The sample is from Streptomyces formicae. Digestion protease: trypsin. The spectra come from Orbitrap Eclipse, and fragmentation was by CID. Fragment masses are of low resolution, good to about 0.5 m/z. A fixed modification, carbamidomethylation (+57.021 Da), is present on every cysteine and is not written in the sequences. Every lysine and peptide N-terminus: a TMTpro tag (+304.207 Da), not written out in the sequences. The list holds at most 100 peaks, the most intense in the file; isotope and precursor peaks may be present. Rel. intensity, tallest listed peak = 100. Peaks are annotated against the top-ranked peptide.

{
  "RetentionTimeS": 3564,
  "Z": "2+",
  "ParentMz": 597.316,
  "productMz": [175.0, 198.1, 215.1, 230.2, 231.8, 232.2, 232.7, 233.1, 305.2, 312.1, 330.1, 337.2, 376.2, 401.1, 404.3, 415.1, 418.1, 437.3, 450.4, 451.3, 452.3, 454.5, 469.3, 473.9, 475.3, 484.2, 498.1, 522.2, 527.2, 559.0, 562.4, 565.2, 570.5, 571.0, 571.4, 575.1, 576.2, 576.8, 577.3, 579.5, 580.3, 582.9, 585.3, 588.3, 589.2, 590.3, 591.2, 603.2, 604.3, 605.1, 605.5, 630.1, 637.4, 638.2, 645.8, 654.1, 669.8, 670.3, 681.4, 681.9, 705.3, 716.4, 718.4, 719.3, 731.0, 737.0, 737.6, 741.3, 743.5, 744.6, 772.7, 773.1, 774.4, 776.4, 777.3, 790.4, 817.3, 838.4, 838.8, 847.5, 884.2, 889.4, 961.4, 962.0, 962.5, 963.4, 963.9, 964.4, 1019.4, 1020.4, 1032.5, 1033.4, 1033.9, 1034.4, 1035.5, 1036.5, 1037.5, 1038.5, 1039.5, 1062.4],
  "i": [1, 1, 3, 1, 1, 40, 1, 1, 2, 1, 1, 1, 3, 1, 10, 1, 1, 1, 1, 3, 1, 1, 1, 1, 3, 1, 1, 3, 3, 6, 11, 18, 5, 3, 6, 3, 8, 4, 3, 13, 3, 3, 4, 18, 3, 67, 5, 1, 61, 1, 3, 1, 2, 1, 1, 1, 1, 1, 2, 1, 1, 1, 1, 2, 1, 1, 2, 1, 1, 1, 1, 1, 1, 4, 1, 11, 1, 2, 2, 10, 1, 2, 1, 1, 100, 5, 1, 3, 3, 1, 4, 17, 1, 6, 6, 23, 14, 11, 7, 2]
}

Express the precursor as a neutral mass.
That works out to 1192.617 Da: (m/z − 1.00728) × 2.

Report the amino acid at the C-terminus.
Arginine, written R.

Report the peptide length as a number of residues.
A total of 8 residues.

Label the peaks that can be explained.
y2 +GR at 232.2, y5 +WAD at 604.3, y7 +AD at 790.4, b1 +V at 404.3, b2 +A at 475.3, b3 +D at 590.3, b4 +W at 776.4, b5 +A at 847.5, b6 +D at 962.5, b7 +G at 1019.4, y2-17 at 215.1, a1 at 376.2, a3 at 562.4, prec-18^2+ at 588.3, b3 13C at 591.2, y5 13C at 605.1, b4 13C at 777.3, b6 13C at 963.4, b7 13C at 1020.4

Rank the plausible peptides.
VADWADGR 0.99

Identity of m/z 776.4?
The ion observed at m/z 776.4 is b4. It represents the first 4 residues (VADW), charge 1+.

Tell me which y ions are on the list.
y2, y5 and y7.

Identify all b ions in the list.
b1, b2, b3, b4, b5, b6 and b7.

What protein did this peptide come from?
Cytochrome bc1 complex cytochrome b subunit (KY5_6982, A0A291QJK3), residues 26 to 33; number of other genes with the same peptide: 1.